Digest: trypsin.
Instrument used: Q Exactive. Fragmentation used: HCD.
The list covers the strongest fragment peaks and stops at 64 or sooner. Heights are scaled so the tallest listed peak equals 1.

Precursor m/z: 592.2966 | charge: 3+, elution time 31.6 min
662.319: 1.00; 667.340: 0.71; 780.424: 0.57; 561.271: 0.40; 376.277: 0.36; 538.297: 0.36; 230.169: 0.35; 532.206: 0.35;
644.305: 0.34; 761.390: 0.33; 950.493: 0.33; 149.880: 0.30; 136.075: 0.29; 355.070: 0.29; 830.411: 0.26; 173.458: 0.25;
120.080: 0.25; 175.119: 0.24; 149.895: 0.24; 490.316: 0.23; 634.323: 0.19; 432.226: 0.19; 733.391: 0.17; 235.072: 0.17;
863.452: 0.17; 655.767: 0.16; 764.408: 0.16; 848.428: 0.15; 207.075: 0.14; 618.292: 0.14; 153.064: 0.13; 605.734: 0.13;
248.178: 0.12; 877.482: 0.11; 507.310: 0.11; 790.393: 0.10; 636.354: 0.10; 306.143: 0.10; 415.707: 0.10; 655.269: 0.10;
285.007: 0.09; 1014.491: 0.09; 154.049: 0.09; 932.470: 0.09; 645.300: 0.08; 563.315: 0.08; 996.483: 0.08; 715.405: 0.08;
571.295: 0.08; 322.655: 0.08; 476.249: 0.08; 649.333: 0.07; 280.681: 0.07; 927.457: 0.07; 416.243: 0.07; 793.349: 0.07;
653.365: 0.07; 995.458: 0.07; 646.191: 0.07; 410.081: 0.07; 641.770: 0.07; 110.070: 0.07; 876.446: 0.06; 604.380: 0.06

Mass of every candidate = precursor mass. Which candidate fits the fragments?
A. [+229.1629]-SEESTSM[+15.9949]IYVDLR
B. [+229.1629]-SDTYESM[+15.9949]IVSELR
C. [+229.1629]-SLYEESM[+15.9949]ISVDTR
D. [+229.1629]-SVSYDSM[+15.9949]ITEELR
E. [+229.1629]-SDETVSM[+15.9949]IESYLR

E
Matching the b and y ions to the spectrum gives 2 for A, 4 for B, 1 for C, 1 for D and 11 for E.

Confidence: confident
Assignments: 136.075 (Imm-Y), 175.119 (y1), 230.169 (cleaved tag), 432.226 (b2), 538.297 (y4), 561.271 (b3), 634.323 (a4), 644.305 (b4-H2O), 649.333 (y5-H2O), 662.319 (b4), 667.340 (y5), 733.391 (a5), 761.390 (b5), 780.424 (y6), 830.411 (b6-H2O), 927.457 (y7), 950.493 (y8-CH4SO), 995.458 (b7), 996.483 (y8-H2O), 1014.491 (y8)